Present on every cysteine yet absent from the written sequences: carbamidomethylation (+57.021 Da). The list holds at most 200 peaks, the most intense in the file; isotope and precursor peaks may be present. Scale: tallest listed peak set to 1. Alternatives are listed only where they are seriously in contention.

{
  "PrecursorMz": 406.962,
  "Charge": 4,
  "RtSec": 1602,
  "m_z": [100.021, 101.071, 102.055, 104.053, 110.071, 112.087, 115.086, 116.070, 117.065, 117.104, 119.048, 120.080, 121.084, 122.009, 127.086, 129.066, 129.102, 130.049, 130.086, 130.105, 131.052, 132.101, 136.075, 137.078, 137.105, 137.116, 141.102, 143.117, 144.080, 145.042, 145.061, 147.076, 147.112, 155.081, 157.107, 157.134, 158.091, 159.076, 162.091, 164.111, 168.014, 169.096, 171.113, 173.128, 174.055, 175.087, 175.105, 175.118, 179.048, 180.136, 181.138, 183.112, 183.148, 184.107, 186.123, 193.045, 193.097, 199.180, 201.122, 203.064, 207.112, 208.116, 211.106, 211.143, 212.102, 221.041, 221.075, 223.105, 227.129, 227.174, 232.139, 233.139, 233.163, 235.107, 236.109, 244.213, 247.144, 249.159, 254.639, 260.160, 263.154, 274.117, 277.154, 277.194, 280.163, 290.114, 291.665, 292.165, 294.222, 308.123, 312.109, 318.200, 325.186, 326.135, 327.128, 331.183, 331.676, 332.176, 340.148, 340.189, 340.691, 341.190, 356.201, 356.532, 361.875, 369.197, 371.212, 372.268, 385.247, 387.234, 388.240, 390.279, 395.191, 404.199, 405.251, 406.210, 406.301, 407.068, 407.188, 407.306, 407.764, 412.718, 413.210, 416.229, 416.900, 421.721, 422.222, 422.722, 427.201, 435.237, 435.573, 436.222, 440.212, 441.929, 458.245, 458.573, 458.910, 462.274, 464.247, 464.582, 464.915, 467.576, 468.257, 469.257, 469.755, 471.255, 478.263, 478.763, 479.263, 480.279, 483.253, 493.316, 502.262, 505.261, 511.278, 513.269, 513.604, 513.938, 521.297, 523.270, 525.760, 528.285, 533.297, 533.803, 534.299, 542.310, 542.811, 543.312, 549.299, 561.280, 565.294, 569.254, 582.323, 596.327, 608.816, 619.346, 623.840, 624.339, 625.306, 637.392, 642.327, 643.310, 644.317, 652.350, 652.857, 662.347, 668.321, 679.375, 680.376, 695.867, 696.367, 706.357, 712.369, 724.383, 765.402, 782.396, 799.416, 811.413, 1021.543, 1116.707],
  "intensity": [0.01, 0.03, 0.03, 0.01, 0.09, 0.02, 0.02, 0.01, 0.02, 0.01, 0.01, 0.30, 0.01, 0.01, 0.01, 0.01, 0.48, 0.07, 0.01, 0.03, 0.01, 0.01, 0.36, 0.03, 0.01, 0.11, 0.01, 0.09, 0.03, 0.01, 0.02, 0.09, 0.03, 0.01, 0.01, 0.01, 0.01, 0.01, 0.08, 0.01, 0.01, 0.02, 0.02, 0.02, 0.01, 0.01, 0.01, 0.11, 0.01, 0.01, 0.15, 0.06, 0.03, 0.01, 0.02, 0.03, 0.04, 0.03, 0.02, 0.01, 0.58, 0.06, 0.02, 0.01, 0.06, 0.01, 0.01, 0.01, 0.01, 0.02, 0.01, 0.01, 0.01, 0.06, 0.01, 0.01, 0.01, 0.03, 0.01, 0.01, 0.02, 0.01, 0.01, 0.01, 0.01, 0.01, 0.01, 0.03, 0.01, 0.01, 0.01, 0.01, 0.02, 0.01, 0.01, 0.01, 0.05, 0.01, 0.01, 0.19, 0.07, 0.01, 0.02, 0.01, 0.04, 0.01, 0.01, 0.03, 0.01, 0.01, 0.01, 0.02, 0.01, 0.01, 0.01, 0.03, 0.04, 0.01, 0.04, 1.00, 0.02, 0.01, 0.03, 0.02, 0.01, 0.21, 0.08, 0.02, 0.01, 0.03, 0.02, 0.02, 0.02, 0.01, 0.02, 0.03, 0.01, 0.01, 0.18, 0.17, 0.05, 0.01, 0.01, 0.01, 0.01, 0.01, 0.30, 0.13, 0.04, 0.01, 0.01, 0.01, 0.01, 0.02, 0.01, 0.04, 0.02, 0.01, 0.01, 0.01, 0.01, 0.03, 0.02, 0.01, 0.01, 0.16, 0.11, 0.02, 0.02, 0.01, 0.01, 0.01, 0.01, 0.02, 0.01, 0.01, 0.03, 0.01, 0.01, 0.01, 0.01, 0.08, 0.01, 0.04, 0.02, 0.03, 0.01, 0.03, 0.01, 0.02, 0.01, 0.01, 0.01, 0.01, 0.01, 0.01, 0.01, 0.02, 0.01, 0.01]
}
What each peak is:
* 175.118 = y1
* 388.240 = y3
* 130.086 = y3+++
* 263.154 = y4++
* 582.323 = y5
* 291.665 = y5++
* 679.375 = y6
* 340.189 = y6++
* 227.129 = y6+++
* 421.721 = y7++
* 478.263 = y8++
* 542.310 = y9++
* 361.875 = y9+++
* 623.840 = y10++
* 416.229 = y10+++
* 652.350 = y11++
* 435.237 = y11+++
* 695.867 = y12++
* 464.247 = y12+++
* 513.269 = y13+++
* 235.107 = b2
* 157.107 = y1-H2O
* 158.091 = y1-NH3
* 371.212 = y3-NH3
* 254.639 = y4-NH3++
* 565.294 = y5-NH3
* 662.347 = y6-NH3
* 331.676 = y6-NH3++
* 207.112 = a2
* 117.065 = SG-CO internal
* 127.086 = PG-CO internal
* 145.061 = SG internal
* 155.081 = PG internal
* 249.159 = IY-CO internal
* 277.154 = IY internal
* 290.114 = SGY-H2O internal
* 292.165 = YK internal
* 308.123 = SGY internal
* 405.251 = YKI internal
* 505.261 = PGHGR internal
* 110.071 = imm H
* 112.087 = imm R-NH3
* 120.080 = imm F
* 136.075 = imm Y
* 121.084 = imm F M+1
* 137.078 = imm Y M+1
* 208.116 = a2 M+1
* 236.109 = b2 M+1
* 332.176 = y6-NH3++ M+1
* 340.691 = y6++ M+1
* 341.190 = y6++ M+2
* 422.222 = y7++ M+1
* 422.722 = y7++ M+2
* 435.573 = y11+++ M+1
* 464.582 = y12+++ M+1
* 464.915 = y12+++ M+2
* 478.763 = y8++ M+1
* 479.263 = y8++ M+2
* 513.604 = y13+++ M+1
* 513.938 = y13+++ M+2
* 542.811 = y9++ M+1
* 543.312 = y9++ M+2
* 624.339 = y10++ M+1
* 652.857 = y11++ M+1
* 680.376 = y6 M+1
* 696.367 = y12++ M+1
Top hit: SFSGYKIYPGHGRR (confidence 99%)
Elemental formula: C74H109N23O19
Theoretical neutral mass: 1623.8270 Da
Cleavages seen: 12 of 13
From protein: Large ribosomal subunit protein eL24 (RPL24, P83731)
Precursor neutral mass: 1623.819 Da

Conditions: Sampled organism(s): Homo sapiens. Sample conditions: material: cell lysate; method: SILAC, Q Exactive; silac pair: MCF-10A vs MCF-7. The data were collected using HCD fragmentation.